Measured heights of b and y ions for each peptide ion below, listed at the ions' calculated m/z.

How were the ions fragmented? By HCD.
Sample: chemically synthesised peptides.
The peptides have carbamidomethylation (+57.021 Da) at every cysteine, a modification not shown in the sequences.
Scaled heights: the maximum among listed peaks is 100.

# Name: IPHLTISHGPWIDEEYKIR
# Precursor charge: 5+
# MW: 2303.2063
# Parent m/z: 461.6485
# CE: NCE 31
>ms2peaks
- (175.119,100.0) <y_1>
- (208.653,5.0) <y_3²⁺>
- (211.144,25.0) <b_2>
- (288.203,57.5) <y_2>
- (290.184,30.0) <y_4²⁺>
- (348.203,35.0) <b_3>
- (416.298,57.5) <y_3>
- (419.227,27.5) <y_6²⁺>
- (450.235,22.5) <y_10³⁺>
- (461.287,62.5) <b_4>
- (476.740,27.5) <y_7²⁺>
- (514.928,12.5) <y_12³⁺>
- (533.282,30.0) <y_8²⁺>
- (562.335,5.0) <b_5>
- (579.361,72.5) <y_4>
- (615.316,25.0) <y_15³⁺>
- (620.335,7.5) <b_11²⁺>
- (626.322,20.0) <y_9²⁺>
- (630.312,7.5) <b_16³⁺>
- (674.848,35.0) <y_10²⁺>
- (698.697,17.5) <y_17³⁺>
- (703.359,40.0) <y_11²⁺>
- (708.404,52.5) <y_5>
- (771.889,12.5) <y_12²⁺>
- (815.405,27.5) <y_13²⁺>
- (837.446,42.5) <y_6>
- (871.947,7.5) <y_14²⁺>
- (922.471,10.0) <y_15²⁺>
- (952.473,85.0) <y_7>
- (1065.557,37.5) <y_8>
- (1251.637,7.5) <y_9>
- (1405.711,7.5) <y_11>
$$$$

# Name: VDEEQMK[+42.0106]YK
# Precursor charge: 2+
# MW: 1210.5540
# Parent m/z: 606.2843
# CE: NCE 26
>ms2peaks
- (147.113,23.0) <y_1>
- (215.103,72.0) <b_2>
- (310.176,56.0) <y_2>
- (344.145,21.0) <b_3>
- (473.188,13.0) <b_4>
- (480.282,53.0) <y_3>
- (499.237,5.0) <y_7²⁺>
- (556.750,10.0) <y_8²⁺>
- (601.246,5.0) <b_5>
- (611.322,57.0) <y_4>
- (732.287,3.0) <b_6>
- (739.381,62.0) <y_5>
- (868.423,57.0) <y_6>
- (902.392,10.0) <b_7>
- (997.466,81.0) <y_7>
- (1065.456,4.0) <b_8>
- (1112.493,100.0) <y_8>
$$$$

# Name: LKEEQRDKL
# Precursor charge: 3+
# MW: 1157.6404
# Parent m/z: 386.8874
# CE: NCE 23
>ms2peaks
- (132.102,3.0) <y_1>
- (242.186,4.0) <b_2>
- (260.197,2.0) <y_2>
- (330.195,8.0) <y_5²⁺>
- (371.229,1.0) <b_3>
- (394.717,3.0) <y_6²⁺>
- (450.233,21.0) <b_7²⁺>
- (459.238,57.0) <y_7²⁺>
- (500.271,2.0) <b_4>
- (514.280,10.0) <b_8²⁺>
- (523.285,100.0) <y_8²⁺>
- (659.383,2.0) <y_5>
- (788.426,1.0) <y_6>
- (917.469,2.0) <y_7>
$$$$

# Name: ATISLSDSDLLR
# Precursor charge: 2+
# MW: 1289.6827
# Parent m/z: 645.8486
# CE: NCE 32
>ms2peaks
- (173.092,16.0) <b_2>
- (175.119,9.0) <y_1>
- (286.176,3.0) <b_3>
- (288.203,3.0) <y_2>
- (373.208,10.0) <b_4>
- (401.287,12.0) <y_3>
- (459.748,1.0) <y_8²⁺>
- (516.314,3.0) <y_4>
- (559.806,1.0) <y_10²⁺>
- (603.346,24.0) <y_5>
- (718.373,22.0) <y_6>
- (805.405,91.0) <y_7>
- (918.489,43.0) <y_8>
- (1005.521,100.0) <y_9>
- (1118.605,15.0) <y_10>
$$$$

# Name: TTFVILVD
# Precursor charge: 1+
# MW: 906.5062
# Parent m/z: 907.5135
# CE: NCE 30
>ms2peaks
- (203.103,6.0) <b_2>
- (233.113,10.0) <y_2>
- (350.171,60.0) <b_3>
- (449.239,100.0) <b_4>
- (562.324,64.0) <b_5>
- (675.408,16.0) <b_6>
$$$$